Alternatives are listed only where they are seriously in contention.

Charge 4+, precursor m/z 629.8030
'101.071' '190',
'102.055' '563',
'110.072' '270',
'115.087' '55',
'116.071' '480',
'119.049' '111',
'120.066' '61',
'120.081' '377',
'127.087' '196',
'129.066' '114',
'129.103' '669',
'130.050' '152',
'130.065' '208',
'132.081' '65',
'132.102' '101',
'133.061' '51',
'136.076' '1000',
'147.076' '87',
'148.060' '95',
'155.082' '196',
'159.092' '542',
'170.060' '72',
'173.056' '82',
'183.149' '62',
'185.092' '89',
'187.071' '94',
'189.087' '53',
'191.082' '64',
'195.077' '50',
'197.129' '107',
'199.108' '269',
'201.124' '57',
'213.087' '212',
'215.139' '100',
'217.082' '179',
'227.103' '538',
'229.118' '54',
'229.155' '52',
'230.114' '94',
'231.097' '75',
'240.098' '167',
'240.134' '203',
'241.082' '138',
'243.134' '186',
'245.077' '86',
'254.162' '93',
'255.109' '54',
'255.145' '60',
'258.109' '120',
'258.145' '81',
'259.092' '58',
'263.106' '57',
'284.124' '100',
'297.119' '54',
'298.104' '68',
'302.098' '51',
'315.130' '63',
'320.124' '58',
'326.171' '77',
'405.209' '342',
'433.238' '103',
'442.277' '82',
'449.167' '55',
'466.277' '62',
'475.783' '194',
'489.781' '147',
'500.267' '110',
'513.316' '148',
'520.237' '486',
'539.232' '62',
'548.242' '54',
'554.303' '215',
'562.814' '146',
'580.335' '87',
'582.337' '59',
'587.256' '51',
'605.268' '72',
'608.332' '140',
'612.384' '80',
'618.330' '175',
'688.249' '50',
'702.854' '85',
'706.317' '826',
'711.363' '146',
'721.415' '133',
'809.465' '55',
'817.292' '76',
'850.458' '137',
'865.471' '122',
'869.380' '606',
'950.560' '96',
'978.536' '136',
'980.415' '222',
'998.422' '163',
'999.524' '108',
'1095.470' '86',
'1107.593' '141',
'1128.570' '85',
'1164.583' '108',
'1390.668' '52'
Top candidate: KEPRAPWIEQEGPEYWDRET
P(correct): 99%
Could also be: none in contention
Modified residues: none; Formula: C113H162N30O36; Calculated mass: 2515.1768 Da; Error: +2.4 ppm; Residues the ladder does not order: K1-E2, P3-A5, P6-W7, E11-G12, R18-E19
Annotated peaks:
101.07	immonium Q
102.06	y1-H2O
120.07	y1
127.09	int GP-CO
136.08	immonium Y
155.08	int GP
159.09	immonium W
187.07	int EG
199.11	int EP-CO
215.14	int IE-CO
227.10	int EP
230.11	int EQ-CO
231.10	y2-H2O
240.10	int EQ-H2O
240.13	b2-H2O
243.13	int IE
254.16	int PR
258.11	int EQ
258.15	b2
284.12	int EGP
297.12	int QEG-H2O
315.13	int QEG
405.21	y3
433.24	b7++
489.78	b8++
520.24	y4
539.23	y8-H2O++
548.24	y8++
554.30	b9++
582.34	b5
587.26	int WDRE
608.33	int PRAPW
618.33	b10++
702.85	b12-NH3++
706.32	y5
711.36	b12++
721.42	int PRAPWI
865.47	b7
869.38	y6
980.42	y7-H2O
998.42	y7
1095.47	y8
1107.59	b9

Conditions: The material is from Homo sapiens. Ions fragmented via HCD.